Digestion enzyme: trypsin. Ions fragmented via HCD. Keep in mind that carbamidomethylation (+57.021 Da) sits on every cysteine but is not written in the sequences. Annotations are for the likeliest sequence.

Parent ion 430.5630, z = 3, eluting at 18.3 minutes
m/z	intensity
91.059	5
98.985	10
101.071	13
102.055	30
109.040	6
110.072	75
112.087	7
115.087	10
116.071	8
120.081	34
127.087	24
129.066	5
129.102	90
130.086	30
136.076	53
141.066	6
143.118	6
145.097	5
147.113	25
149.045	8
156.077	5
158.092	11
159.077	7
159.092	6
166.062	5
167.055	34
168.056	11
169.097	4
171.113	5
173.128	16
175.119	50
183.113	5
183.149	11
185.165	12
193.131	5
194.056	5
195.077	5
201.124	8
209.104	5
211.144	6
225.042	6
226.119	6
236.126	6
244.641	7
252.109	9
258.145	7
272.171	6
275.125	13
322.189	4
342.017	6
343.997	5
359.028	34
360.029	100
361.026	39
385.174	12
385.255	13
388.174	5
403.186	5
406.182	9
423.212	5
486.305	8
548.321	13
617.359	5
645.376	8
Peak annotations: 175.119 is y1+ +R; 548.321 is y4+ +PIY; 645.376 is y5+ +P; 275.125 is b2+ +HH; 403.186 is b3+ +Q; 158.092 is y1-NH3+; 385.174 is b3-H2O+; 101.071 is imm(Q); 102.055 is imm(E); 110.072 is imm(H); 112.087 is imm(R-NH3); 136.076 is imm(Y)
Top hit: HHQLEPPIYR (confident, 99%)
Mods: none
Formula: C59H88N18O15
Precursor error: -0.4 ppm